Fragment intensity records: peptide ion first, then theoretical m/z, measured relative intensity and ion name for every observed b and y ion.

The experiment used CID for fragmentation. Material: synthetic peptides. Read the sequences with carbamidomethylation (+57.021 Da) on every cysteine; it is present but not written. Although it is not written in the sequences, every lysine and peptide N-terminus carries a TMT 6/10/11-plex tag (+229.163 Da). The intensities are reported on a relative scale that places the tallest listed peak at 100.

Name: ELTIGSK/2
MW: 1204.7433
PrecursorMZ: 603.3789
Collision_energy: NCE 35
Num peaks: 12
359.213 64 b(1)
376.276 29 y(1)
463.308 18 y(2)
472.297 51 b(2)
520.329 100 y(3)
573.345 65 b(3)
633.413 48 y(4)
686.429 36 b(4)
734.461 76 y(5)
743.450 16 b(5)
830.482 14 b(6)
847.545 69 y(6)

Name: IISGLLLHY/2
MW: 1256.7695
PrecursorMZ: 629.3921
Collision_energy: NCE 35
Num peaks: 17
273.158 2 y(4)++
319.140 23 y(2)
329.700 1 y(5)++
343.254 3 b(1)
432.224 7 y(3)
456.338 3 b(2)
538.855 100 b(8)++
543.370 3 b(3)
545.308 3 y(4)
600.392 6 b(4)
713.476 12 b(5)
715.414 1 y(6)
802.446 2 y(7)
826.560 39 b(6)
915.530 3 y(8)
939.644 85 b(7)
1076.703 2 b(8)

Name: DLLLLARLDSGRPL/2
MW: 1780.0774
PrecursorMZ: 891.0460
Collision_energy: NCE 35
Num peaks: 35
345.197 8 b(1)
385.256 1 y(3)
442.277 2 y(4)
457.264 2 y(8)++
458.281 7 b(2)
512.839 2 b(7)++
529.309 78 y(5)
549.325 1 y(10)++
569.381 1 b(8)++
571.365 14 b(3)
605.867 3 y(11)++
626.895 17 b(9)++
644.336 6 y(6)
662.409 15 y(12)++
670.411 4 b(10)++
684.449 15 b(4)
698.922 9 b(11)++
718.951 98 y(13)++
757.420 8 y(7)
776.972 52 b(12)++
797.533 12 b(5)
825.499 51 b(13)++
868.570 20 b(6)
913.521 1 y(8)
984.559 3 y(9)
1024.672 5 b(7)
1097.643 3 y(10)
1137.756 3 b(8)
1210.727 3 y(11)
1252.783 100 b(9)
1323.811 1 y(12)
1339.815 2 b(10)
1396.836 2 b(11)
1436.895 5 y(13)
1552.937 2 b(12)

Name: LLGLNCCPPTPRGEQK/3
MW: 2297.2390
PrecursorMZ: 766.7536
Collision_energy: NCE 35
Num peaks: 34
343.254 34 b(1)
376.276 19 y(1)
423.753 1 y(5)++
456.338 27 b(2)
472.280 10 y(6)++
504.334 18 y(2)
513.360 21 b(3)
522.804 1 y(7)++
571.330 6 y(8)++
626.444 22 b(4)
633.377 8 y(3)
690.398 20 y(4)
699.872 10 y(10)++
740.487 22 b(5)
779.887 12 y(11)++
804.931 7 b(12)++
833.442 7 b(13)++
836.908 18 y(12)++
846.500 2 y(5)
893.451 19 y(13)++
897.963 11 b(14)++
900.517 16 b(6)
921.961 37 y(14)++
943.552 10 y(6)
961.993 7 b(15)++
978.503 100 y(15)++
1044.600 4 y(7)
1060.548 27 b(7)
1141.653 4 y(8)
1157.601 3 b(8)
1238.705 13 y(9)
1355.701 4 b(10)
1398.736 1 y(10)
1452.754 1 b(11)

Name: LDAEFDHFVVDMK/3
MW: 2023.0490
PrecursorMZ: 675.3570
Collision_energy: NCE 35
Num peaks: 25
343.254 1 b(1)
376.276 15 y(1)
458.281 7 b(2)
484.278 1 y(6)++
507.316 39 y(2)
529.318 93 b(3)
552.807 10 y(7)++
602.795 100 b(8)++
610.321 1 y(8)++
622.343 39 y(3)
652.330 93 b(9)++
658.361 13 b(4)
683.855 2 y(9)++
701.864 31 b(10)++
721.412 65 y(4)
748.376 1 y(10)++
759.377 51 b(11)++
783.895 4 y(11)++
805.429 5 b(5)
820.480 52 y(5)
824.898 6 b(12)++
841.408 3 y(12)++
920.456 27 b(6)
967.548 15 y(6)
1057.515 5 b(7)

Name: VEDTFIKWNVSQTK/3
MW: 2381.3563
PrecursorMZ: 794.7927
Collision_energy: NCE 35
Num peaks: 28
329.239 13 b(1)
376.276 16 y(1)
458.281 17 b(2)
477.323 19 y(2)
573.308 86 b(3)
605.382 13 y(3)
646.387 48 b(7)++
674.356 13 b(4)
692.414 68 y(4)
724.935 16 y(8)++
739.426 19 b(8)++
781.477 9 y(9)++
796.448 26 b(9)++
821.424 15 b(5)
845.982 39 b(10)++
855.011 9 y(10)++
889.498 21 b(11)++
905.525 100 y(6)
934.508 16 b(6)
953.527 23 b(12)++
963.048 12 y(12)++
1004.051 6 b(13)++
1027.570 18 y(13)++
1091.605 33 y(7)
1291.766 6 b(7)
1448.863 4 y(8)
1477.846 1 b(8)
1690.957 1 b(10)

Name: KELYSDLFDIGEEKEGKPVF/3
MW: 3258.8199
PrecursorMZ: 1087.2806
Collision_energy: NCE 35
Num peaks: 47
415.281 9 b(3)++
540.329 3 b(5)++
587.428 18 b(1)
597.842 27 b(6)++
631.897 18 y(7)++
654.384 15 b(7)++
696.419 15 y(8)++
716.471 18 b(2)
719.465 6 y(4)
727.918 6 b(8)++
760.940 6 y(9)++
776.487 42 y(5)
785.432 76 b(9)++
789.451 27 y(10)++
829.555 15 b(3)
841.974 6 b(10)++
845.993 100 y(11)++
870.485 6 b(11)++
903.506 15 y(12)++
905.529 24 y(6)
935.006 6 b(12)++
977.040 6 y(13)++
992.618 15 b(4)
999.527 33 b(13)++
1033.582 82 y(14)++
1134.612 9 y(16)++
1178.156 18 b(14)++
1194.677 76 b(6)
1216.144 6 y(17)++
1242.677 64 b(15)++
1262.787 12 y(7)
1271.188 12 b(16)++
1272.686 12 y(18)++
1307.761 9 b(7)
1337.207 15 y(19)++
1391.830 6 y(8)
1449.817 21 b(17)++
1454.830 9 b(8)
1569.856 82 b(9)
1577.894 18 y(10)
1682.941 9 b(10)
1690.978 12 y(11)
1739.962 3 b(11)
1806.005 3 y(12)
1869.005 9 b(12)
1953.073 3 y(13)
1998.047 6 b(13)

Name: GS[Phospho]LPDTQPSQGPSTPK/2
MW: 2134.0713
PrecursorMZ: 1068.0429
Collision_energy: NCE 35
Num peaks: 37
376.276 17 y(1)
454.190 5 b(2)
473.328 61 y(2)
515.790 1 y(8)++
564.317 2 y(9)++
567.274 7 b(3)
574.376 7 y(3)
628.346 2 y(10)++
661.408 2 y(4)
664.327 2 b(4)
678.870 2 y(11)++
736.383 2 y(12)++
758.461 24 y(5)
779.354 33 b(5)
784.910 7 y(13)++
815.482 43 y(6)
841.452 4 y(14)++
880.401 11 b(6)
924.951 3 y(15)++
943.541 11 y(7)
1008.460 27 b(7)
1030.573 9 y(8)
1105.513 2 b(8)
1127.626 100 y(9)
1192.545 5 b(9)
1255.684 8 y(10)
1320.603 14 b(10)
1356.732 55 y(11)
1377.625 7 b(11)
1471.759 3 y(12)
1474.678 2 b(12)
1561.710 2 b(13)
1568.812 49 y(13)
1662.757 2 b(14)
1681.896 13 y(14)
1759.810 3 b(15)
1848.894 1 y(15)